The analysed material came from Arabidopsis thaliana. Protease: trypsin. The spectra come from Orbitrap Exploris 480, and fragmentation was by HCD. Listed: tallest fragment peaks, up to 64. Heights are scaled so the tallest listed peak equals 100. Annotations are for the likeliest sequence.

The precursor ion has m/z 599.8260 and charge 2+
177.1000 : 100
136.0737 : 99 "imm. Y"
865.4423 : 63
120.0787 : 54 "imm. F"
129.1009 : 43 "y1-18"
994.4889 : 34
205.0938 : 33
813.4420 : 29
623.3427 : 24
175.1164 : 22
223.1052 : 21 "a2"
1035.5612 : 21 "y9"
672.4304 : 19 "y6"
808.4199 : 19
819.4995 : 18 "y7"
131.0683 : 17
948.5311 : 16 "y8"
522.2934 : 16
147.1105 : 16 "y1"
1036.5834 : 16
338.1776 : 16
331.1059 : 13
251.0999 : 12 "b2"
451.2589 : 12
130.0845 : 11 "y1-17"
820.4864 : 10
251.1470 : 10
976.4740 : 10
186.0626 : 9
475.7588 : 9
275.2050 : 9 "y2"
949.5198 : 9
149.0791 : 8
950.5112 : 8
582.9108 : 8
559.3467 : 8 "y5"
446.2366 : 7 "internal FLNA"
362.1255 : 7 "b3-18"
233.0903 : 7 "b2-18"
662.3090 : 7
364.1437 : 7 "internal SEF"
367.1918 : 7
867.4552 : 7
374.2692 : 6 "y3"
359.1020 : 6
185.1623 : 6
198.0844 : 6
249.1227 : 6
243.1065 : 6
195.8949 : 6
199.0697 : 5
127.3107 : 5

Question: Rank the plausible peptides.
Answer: YSEFLNAVKK, probability 0.99
Probable co-eluting peptide: GFEGGQTALYR (2+, m/z 599.80): y1 175.1164, b2 205.0938, y2 338.1776, y3 451.2589, y4 522.2934, y5 623.3427, y7 808.4199, y8 865.4423